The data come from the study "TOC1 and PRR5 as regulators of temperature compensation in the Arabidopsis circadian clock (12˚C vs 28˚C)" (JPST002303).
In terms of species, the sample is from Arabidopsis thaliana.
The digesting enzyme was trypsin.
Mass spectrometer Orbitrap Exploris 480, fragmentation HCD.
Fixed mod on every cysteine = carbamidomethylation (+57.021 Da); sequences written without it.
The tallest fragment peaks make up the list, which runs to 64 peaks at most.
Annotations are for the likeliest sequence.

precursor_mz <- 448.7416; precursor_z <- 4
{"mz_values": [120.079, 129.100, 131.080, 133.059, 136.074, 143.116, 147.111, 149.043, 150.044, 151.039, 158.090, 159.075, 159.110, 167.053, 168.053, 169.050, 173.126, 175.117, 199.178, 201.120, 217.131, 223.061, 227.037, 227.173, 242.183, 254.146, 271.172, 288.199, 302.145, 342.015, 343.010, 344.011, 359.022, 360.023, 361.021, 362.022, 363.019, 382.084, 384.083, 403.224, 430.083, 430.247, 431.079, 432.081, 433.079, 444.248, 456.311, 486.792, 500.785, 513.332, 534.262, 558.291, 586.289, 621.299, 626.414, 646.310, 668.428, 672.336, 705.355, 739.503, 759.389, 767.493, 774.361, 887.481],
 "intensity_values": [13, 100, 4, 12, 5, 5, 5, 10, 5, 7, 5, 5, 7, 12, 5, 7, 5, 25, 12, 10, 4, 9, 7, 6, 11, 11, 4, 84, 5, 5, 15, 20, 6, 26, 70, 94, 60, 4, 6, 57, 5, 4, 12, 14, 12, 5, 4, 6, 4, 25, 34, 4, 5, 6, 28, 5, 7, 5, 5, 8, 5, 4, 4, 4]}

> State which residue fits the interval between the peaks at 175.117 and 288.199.
The distance between the peaks is 113.082, which fits the residue mass of leucine or isoleucine (L/I), 113.084.

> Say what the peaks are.
288.20 is y(2) | 403.22 is y(3) | 534.26 is y(4) | 175.12 is y(1) | 120.08 is immonium F | 242.18 is b(2) | 621.30 is y(5) | 586.29 is internal PFGING | 302.15 is y(5)-H2O²⁺ | 158.09 is y(1)-NH3 | 444.25 is b(8)²⁺ | 887.48 is b(8) | 271.17 is y(2)-NH3 | 500.79 is b(9)²⁺

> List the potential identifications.
* IKTDKPFGINGSMDLR, 98%

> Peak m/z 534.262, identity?
At m/z 534.262 the ion is y(4), which denotes the last 4 residues (MDLR), charge 1+.

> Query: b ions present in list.
b2, b8 and b9.

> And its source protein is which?
Photosystem II 10 kDa polypeptide, chloroplastic (PSBR, P27202), residues 47 to 62 (other genes whose proteins hold it: 1).

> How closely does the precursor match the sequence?
The calculated m/z is 448.7410, so the error is +1.3 ppm.